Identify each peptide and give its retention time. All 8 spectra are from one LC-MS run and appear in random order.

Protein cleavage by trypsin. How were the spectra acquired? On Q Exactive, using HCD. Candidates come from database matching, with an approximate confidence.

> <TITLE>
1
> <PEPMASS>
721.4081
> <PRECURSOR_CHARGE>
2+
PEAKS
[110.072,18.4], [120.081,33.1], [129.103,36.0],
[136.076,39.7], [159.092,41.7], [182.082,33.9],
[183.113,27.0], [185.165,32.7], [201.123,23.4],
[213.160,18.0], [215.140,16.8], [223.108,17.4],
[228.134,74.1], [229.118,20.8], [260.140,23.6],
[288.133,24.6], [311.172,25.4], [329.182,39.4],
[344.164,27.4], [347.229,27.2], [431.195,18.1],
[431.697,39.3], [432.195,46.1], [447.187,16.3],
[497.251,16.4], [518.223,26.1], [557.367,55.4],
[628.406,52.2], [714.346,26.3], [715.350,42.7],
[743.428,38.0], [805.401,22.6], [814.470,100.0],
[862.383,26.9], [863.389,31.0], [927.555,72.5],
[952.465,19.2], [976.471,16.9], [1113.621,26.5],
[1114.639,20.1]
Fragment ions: {"347.229": "y3", "557.367": "y5", "628.406": "y6", "743.428": "y7", "814.470": "y8", "927.555": "y9", "1113.621": "y10", "228.134": "b2", "329.182": "b3", "129.103": "y1-H2O", "311.172": "b3-H2O", "497.251": "b4-H2O", "183.113": "int(LS-H2O)", "201.123": "int(LS)", "260.140": "int(TW-CO)", "288.133": "int(TW)", "159.092": "immonium W"}
Rank 1: LNTWLADAPLSLK, 99%
Recorded at 56.0 min

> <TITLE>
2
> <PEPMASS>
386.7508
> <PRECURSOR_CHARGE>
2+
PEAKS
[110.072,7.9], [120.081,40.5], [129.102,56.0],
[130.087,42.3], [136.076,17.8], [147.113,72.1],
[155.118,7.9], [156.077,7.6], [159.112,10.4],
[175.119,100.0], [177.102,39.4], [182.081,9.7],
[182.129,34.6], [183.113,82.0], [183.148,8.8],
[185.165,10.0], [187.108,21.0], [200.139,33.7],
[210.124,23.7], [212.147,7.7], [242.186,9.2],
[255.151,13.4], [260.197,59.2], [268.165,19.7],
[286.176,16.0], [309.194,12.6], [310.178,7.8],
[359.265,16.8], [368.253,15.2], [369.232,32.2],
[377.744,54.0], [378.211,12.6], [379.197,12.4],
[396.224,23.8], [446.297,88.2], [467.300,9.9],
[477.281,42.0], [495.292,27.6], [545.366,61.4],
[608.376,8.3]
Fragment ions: {"147.113": "y1", "260.197": "y2", "359.265": "y3", "446.297": "y4", "545.366": "y5", "129.102": "y1-H2O", "130.087": "y1-NH3", "242.186": "y2-H2O", "210.124": "b2-H2O", "309.194": "b3-H2O", "310.178": "b3-NH3", "396.224": "b4-H2O", "495.292": "b5-H2O", "608.376": "b6-H2O", "200.139": "a2", "377.744": "precursor-H2O^2", "159.112": "int(VS-CO)", "187.108": "int(VS)", "268.165": "int(VVS-H2O)", "286.176": "int(VVS)"}
Rank 1: QVVSVLK, 99%
Recorded at 21.8 min

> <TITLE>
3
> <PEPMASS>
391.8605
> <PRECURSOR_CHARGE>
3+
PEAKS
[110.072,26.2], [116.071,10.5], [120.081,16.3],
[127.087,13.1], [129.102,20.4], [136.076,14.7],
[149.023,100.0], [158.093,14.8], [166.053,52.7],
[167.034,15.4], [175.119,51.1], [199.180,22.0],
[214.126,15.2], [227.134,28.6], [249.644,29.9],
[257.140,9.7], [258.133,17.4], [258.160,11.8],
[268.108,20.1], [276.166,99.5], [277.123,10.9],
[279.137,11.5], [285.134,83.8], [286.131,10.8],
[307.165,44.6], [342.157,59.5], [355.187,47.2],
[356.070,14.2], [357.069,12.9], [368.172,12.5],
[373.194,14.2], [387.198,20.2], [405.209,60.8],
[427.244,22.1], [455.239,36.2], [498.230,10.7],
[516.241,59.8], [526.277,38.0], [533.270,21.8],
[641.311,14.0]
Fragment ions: {"175.119": "y1", "276.166": "y2", "405.209": "y3", "533.270": "y4", "285.134": "b2", "342.157": "b3", "455.239": "b4", "526.277": "b5", "641.311": "b6", "158.093": "y1-NH3", "387.198": "y3-H2O", "516.241": "y4-NH3", "258.133": "y4-H2O^2", "257.140": "a2", "427.244": "a4", "110.072": "immonium H", "120.081": "immonium F"}
Rank 1: FHGLADQETR, 99%
Recorded at 14.3 min

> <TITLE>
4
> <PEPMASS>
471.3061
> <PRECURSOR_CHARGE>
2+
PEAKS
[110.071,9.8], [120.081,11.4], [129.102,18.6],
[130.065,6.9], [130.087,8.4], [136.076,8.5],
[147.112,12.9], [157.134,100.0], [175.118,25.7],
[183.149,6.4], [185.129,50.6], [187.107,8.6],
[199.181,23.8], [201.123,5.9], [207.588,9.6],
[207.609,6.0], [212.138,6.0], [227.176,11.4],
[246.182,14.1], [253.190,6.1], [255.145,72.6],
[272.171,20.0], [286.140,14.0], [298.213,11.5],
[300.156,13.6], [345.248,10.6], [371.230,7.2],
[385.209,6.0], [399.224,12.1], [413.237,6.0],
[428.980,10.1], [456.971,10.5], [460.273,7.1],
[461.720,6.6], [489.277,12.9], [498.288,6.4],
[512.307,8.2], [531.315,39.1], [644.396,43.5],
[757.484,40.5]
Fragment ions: {"147.112": "y1", "246.182": "y2", "345.248": "y3", "460.273": "y4", "531.315": "y5", "644.396": "y6", "757.484": "y7", "185.129": "b2", "298.213": "b3", "129.102": "y1-H2O", "130.087": "y1-NH3", "157.134": "a2", "199.181": "int(LL-CO)", "227.176": "int(LL)", "286.140": "int(ADV)", "300.156": "int(LAD)", "385.209": "int(ADVV)", "399.224": "int(LADV)", "413.237": "int(LLAD)"}
Rank 1: ALLLADVVK, 99%
Recorded at 46.5 min

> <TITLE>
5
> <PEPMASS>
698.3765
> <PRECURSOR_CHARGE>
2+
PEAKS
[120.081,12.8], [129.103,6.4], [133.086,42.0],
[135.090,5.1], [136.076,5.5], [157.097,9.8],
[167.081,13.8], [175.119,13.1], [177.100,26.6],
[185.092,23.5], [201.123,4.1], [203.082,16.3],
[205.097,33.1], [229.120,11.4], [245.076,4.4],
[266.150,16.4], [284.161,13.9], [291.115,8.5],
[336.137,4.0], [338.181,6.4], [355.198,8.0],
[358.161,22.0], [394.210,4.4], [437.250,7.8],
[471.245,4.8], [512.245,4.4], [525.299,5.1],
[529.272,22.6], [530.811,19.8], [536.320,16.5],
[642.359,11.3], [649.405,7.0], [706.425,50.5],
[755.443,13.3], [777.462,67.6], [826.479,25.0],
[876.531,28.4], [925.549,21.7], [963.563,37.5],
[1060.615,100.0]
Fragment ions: {"175.119": "y1", "338.181": "y2", "437.250": "y3", "536.320": "y4", "649.405": "y5", "706.425": "y6", "777.462": "y7", "876.531": "y8", "963.563": "y9", "1060.615": "y10", "530.811": "y10^2", "205.097": "b2", "336.137": "b3", "177.100": "a2", "157.097": "int(PS-CO)", "167.081": "int(PS-H2O)", "185.092": "int(PS)", "266.150": "int(PSV-H2O)", "284.161": "int(PSV)", "355.198": "int(PSVA)", "120.081": "immonium F", "136.076": "immonium Y"}
Rank 1: GFMPSVAGIVVYR, 99%
Recorded at 55.3 min

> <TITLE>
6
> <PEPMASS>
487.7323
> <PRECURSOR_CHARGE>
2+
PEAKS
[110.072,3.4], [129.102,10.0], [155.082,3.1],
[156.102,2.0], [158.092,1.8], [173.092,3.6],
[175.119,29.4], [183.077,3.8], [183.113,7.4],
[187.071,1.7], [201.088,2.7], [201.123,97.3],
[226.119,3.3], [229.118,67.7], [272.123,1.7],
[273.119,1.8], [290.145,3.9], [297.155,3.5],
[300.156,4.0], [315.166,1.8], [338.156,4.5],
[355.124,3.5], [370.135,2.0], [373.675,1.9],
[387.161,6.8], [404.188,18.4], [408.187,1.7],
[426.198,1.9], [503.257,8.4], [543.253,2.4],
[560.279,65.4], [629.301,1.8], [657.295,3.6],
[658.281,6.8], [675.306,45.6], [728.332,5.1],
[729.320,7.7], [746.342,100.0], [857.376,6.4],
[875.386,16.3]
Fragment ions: {"175.119": "y1", "290.145": "y2", "404.188": "y3", "503.257": "y4", "560.279": "y5", "675.306": "y6", "338.156": "y6^2", "746.342": "y7", "373.675": "y7^2", "875.386": "y8", "229.118": "b2", "300.156": "b3", "158.092": "y1-NH3", "273.119": "y2-NH3", "387.161": "y3-NH3", "543.253": "y5-NH3", "657.295": "y6-H2O", "658.281": "y6-NH3", "728.332": "y7-H2O", "729.320": "y7-NH3", "857.376": "y8-H2O", "201.123": "a2", "173.092": "int(EA-CO)", "183.077": "int(EA-H2O)", "187.071": "int(AD)", "201.088": "int(EA)", "272.123": "int(DGV)"}
Rank 1: VEADGVNDR, 99%
Recorded at 10.5 min

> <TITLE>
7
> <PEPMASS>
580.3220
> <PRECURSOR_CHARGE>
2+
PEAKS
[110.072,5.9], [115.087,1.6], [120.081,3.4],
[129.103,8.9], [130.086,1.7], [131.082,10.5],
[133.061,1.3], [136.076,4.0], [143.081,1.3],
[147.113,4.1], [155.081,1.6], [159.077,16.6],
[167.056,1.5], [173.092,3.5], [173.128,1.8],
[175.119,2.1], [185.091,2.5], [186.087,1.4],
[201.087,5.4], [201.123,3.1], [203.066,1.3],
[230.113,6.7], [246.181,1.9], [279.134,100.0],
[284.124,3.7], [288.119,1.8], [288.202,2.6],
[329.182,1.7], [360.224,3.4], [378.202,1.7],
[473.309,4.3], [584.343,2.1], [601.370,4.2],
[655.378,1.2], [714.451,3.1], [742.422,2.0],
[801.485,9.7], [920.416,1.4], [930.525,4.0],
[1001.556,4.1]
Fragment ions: {"147.113": "y1", "246.181": "y2", "360.224": "y3", "473.309": "y4", "601.370": "y5", "714.451": "y6", "801.485": "y7", "930.525": "y8", "1001.556": "y9", "159.077": "b2", "230.113": "b3", "129.103": "y1-H2O", "130.086": "y1-NH3", "584.343": "y5-NH3", "131.082": "a2", "288.119": "int(AES)", "329.182": "int(SIQ)"}
Rank 1: SAAESIQLNVK, 99%
Recorded at 27.9 min

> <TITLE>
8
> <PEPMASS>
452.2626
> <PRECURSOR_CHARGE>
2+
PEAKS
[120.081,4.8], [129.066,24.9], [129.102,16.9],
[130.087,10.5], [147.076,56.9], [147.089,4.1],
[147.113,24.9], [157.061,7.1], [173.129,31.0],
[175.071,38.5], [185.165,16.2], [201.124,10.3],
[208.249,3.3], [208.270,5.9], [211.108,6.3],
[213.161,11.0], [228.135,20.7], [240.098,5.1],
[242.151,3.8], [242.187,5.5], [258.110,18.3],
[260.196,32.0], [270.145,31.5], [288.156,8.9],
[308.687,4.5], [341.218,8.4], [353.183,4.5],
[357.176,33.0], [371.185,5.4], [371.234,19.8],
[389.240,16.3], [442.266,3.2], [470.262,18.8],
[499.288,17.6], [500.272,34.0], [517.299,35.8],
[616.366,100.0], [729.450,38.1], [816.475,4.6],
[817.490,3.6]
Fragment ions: {"147.113": "y1", "260.196": "y2", "389.240": "y3", "517.299": "y4", "616.366": "y5", "308.687": "y5^2", "729.450": "y6", "816.475": "y7", "175.071": "b2", "288.156": "b3", "129.102": "y1-H2O", "130.087": "y1-NH3", "242.187": "y2-H2O", "499.288": "y4-H2O", "500.272": "y4-NH3", "157.061": "b2-H2O", "270.145": "b3-H2O", "147.076": "a2", "173.129": "int(SI-CO)", "185.165": "int(IV-CO)", "201.124": "int(SI)", "213.161": "int(IV)", "228.135": "int(VQ)", "240.098": "int(QE-H2O)", "258.110": "int(QE)", "341.218": "int(IVQ)", "357.176": "int(VQE)", "470.262": "int(IVQE)"}
Rank 1: SSIVQELK, 99%
Recorded at 25.5 min